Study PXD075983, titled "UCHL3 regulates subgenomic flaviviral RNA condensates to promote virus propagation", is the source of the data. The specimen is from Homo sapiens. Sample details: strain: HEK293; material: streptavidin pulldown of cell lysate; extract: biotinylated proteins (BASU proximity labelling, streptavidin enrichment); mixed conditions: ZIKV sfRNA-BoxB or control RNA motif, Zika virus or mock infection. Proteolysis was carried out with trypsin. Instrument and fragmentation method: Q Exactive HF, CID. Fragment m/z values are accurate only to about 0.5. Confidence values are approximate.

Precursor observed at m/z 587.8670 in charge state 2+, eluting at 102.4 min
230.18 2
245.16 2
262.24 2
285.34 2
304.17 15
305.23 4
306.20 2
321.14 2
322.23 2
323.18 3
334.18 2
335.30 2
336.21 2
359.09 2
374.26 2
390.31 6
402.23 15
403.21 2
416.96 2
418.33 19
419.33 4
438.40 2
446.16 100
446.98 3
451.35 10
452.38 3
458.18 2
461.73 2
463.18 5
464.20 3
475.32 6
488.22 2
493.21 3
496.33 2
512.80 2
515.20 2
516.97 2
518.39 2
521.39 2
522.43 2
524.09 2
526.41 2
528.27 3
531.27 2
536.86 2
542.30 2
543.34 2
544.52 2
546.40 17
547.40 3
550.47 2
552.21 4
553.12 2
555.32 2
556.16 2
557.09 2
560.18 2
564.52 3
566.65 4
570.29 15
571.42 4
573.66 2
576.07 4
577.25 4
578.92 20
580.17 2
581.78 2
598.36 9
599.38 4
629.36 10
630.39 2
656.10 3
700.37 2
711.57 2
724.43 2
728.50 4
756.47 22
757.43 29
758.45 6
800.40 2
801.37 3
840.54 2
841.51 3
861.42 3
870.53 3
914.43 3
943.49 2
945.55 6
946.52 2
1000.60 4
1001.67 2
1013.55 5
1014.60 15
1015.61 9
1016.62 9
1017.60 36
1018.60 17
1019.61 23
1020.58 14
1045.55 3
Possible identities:
* [TMTpro]-LGAPLPFR | confident, 99%
Modified residues: a TMTpro tag on the N-terminus; Calculated mass: 1173.7195 Da; Share of listed intensity explained: 31%; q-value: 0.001; Source protein: Arrestin domain-containing protein 1 (ARRDC1, Q8N5I2); Protein positions: 32-39; Taxon: Homo sapiens; Observed mass: 1173.719 Da
Fragment matches: 304.17 (y2-H2O), 322.23 (y2), 390.31 (a1), 402.23 (y3-NH3), 403.21 (y3-NH3 M+1), 418.33 (b1), 475.32 (b2), 518.39 (a3), 528.27 (b3-H2O), 546.40 (b3), 547.40 (b3 M+1), 578.92 (precursor-H2O++), 629.36 (y5), 630.39 (y5 M+1), 700.37 (y6), 728.50 (a5), 756.47 (b5), 757.43 (y7), 758.45 (y7 M+1), 1000.60 (b7), 1001.67 (b7 M+1)